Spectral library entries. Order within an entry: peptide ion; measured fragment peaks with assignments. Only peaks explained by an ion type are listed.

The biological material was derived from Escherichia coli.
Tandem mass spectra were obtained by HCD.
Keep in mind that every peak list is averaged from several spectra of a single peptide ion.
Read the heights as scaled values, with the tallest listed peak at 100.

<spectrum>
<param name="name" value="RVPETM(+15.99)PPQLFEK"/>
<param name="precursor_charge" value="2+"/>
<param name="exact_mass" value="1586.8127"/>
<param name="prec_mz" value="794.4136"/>
<masses>112.087 120.081 129.102 130.086 147.113 226.118 228.182 233.165 249.123 256.177 258.145 261.159 276.155 277.118 323.171 356.676 414.207 423.224 436.255 482.272 526.763 536.308 666.357 712.360 730.356 761.417 762.415 785.904 858.472 988.521 1052.519 1101.606 1137.607 1165.604 1248.672 1268.649 1312.672 1377.716 1441.713</masses>
<heights>6.6 52.3 46.0 29.9 52.5 10.8 15.5 6.7 8.9 19.8 37.1 6.1 30.2 7.7 32.8 15.3 4.6 34.7 10.7 12.8 9.6 15.7 39.4 8.5 86.3 7.1 100.0 9.1 29.6 24.2 22.5 16.0 9.1 16.1 9.4 4.2 8.5 9.5 7.9</heights>
<annotation>"immonium R-NH3" "immonium F" "y1-H2O" "y1-NH3" "y1" "int(PQ)" "a2" "int(LF-CO)" "int(FE-CO)" "b2" "y2-H2O" "int(LF)" "y2" "int(FE)" "int(PPQ)" "b6-H2O++" "b7++" "y3" "int(PPQL)" "b4" "b9++" "y4" "b6-CH4SO" "int(PPQLFE)" "b6" "y6" "p-CH4SO++" "p-NH3++" "y7" "b9-CH4SO" "b9" "b10-CH4SO" "a10" "b10" "b11-CH4SO" "y11-CH4SO" "b11" "b12-CH4SO" "b12"</annotation>
</spectrum>
P(correct): 99%

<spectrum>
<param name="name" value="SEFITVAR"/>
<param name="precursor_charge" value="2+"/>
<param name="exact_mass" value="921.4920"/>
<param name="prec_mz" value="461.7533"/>
<masses>72.081 74.061 84.045 86.097 102.055 112.087 120.081 143.118 158.092 171.113 173.128 175.119 187.144 189.087 201.123 215.139 217.082 229.130 233.165 246.156 261.159 328.198 344.197 344.710 345.224 346.139 362.208 364.150 429.245 446.272 559.356 706.424</masses>
<heights>43.9 8.2 7.9 100.0 9.6 3.7 89.9 9.4 6.1 4.0 6.8 34.9 4.1 94.7 11.1 4.0 95.5 12.2 32.6 9.3 9.1 4.0 4.2 3.2 13.5 3.1 4.9 17.4 3.8 96.0 57.5 81.2</heights>
<annotation>"immonium V" "immonium T" "immonium E-H2O" "immonium L/I" "immonium E" "immonium R-NH3" "immonium F" "int(VA-CO)" "y1-NH3" "int(VA)" "int(TV-CO)" "y1" "int(IT-CO)" "a2" "int(TV)" "int(IT)" "b2" "y2-NH3" "int(FI-CO)" "y2" "int(FI)" "y3-NH3" "int(FIT-H2O)" "y6-H2O++" "y3" "b3-H2O" "int(FIT)" "b3" "y4-NH3" "y4" "y5" "y6"</annotation>
</spectrum>
P(correct): 99%

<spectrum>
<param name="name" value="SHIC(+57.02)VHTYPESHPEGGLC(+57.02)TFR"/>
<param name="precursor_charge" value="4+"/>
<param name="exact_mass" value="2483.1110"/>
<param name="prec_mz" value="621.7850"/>
<masses>175.119 197.103 225.098 228.134 314.134 338.182 367.673 409.192 518.747 583.266 597.281 743.838 744.335 810.390 939.434 1036.487</masses>
<heights>16.0 19.2 100.0 10.7 12.7 18.1 12.4 10.3 35.3 10.4 12.2 18.5 31.6 52.6 23.5 66.2</heights>
<annotation>"y1" "a2" "b2" "int(GGL)" "int(PES)" "b3" "b6++" "b7-H2O++" "y9++" "y4" "b5" "y13++" "y13++ iso1" "y7" "y8" "y9"</annotation>
</spectrum>
P(correct): 99%

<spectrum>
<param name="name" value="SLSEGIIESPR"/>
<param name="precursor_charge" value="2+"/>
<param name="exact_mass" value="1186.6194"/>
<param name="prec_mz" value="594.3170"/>
<masses>143.118 158.093 171.113 173.129 175.119 183.113 201.124 215.139 243.134 255.145 256.093 270.145 272.172 274.103 288.156 342.177 359.202 456.208 488.247 601.332 714.416 771.436 900.478 987.511</masses>
<heights>6.7 6.2 5.2 100.0 31.4 13.0 40.0 6.6 7.4 12.0 4.4 10.2 9.7 14.3 5.5 5.3 25.7 6.2 22.8 55.6 13.4 53.4 16.1 62.6</heights>
<annotation>"int(GI-CO)" "y1-NH3" "int(GI)" "a2" "y1" "b2-H2O" "b2" "int(IE-CO)" "int(IE)" "y2-NH3" "int(SEG-H2O)" "b3-H2O" "y2" "int(SEG)" "b3" "y3-NH3" "y3" "b5-H2O" "y4" "y5" "y6" "y7" "y8" "y9"</annotation>
</spectrum>
P(correct): 99%

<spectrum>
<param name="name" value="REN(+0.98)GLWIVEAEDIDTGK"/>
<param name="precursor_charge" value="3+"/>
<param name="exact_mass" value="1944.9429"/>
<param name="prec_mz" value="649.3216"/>
<masses>147.113 159.092 185.165 186.124 204.134 213.160 217.082 286.151 300.155 305.182 316.114 379.185 401.177 402.197 420.209 445.156 458.199 533.293 543.287 571.283 729.367 757.362 759.358 777.363 842.452 848.399 870.446 941.521 959.432 969.514 977.442 1076.511 1098.557</masses>
<heights>12.0 48.2 9.0 3.5 14.7 5.5 3.3 6.0 5.3 33.3 8.0 7.3 34.0 6.7 30.2 4.5 5.0 16.1 11.2 41.0 22.6 100.0 8.6 19.7 27.9 35.6 63.1 5.5 10.1 12.9 32.2 19.3 5.5</heights>
<annotation>"y1" "immonium W" "int(IV-CO)" "y2-H2O" "y2" "int(IV)" "int(DT)" "b2" "int(VEA)" "y3" "int(AED)" "b6++" "b3" "y4-H2O" "y4" "int(EAED)" "b4" "y5" "a5" "b5" "a6" "b6" "y7-H2O" "y7" "a7" "y8" "b7" "a8" "y9-H2O" "b8" "y9" "y10" "b9"</annotation>
</spectrum>
P(correct): 99%

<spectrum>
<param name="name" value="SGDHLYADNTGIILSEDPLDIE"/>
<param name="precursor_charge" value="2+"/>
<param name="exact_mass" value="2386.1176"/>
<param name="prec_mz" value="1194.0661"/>
<masses>110.071 136.076 148.061 173.129 183.149 185.092 201.124 211.144 213.087 217.082 251.151 261.145 332.109 369.151 397.147 429.163 439.256 441.198 445.194 482.236 510.231 557.235 566.241 586.310 645.300 673.294 744.331 859.358 973.405 1074.454 1113.467 1131.470 1216.564 1244.555 1357.643</masses>
<heights>26.6 17.9 9.7 11.0 57.2 13.8 46.3 33.8 18.6 11.5 8.7 11.2 27.4 30.2 65.7 12.3 21.0 58.0 16.9 49.8 100.0 15.9 11.5 31.1 19.6 62.5 34.3 36.7 21.9 15.5 19.2 69.3 23.7 63.2 25.9</heights>
<annotation>"immonium H" "immonium Y" "y1" "int(LS-CO)" "int(PL-CO)" "int(DP-CO)" "int(LS)" "int(PL)" "int(DP)" "int(SE)" "int(HL)" "y2" "int(SED)" "a4" "b4" "int(SEDP)" "int(PLDI)" "int(DPLD)" "int(LSED)" "a5" "b5" "b11-H2O++" "b11++" "y5" "a6" "b6" "b7" "b8" "b9" "b10" "b11-H2O" "b11" "a12" "b12" "b13"</annotation>
</spectrum>
P(correct): 99%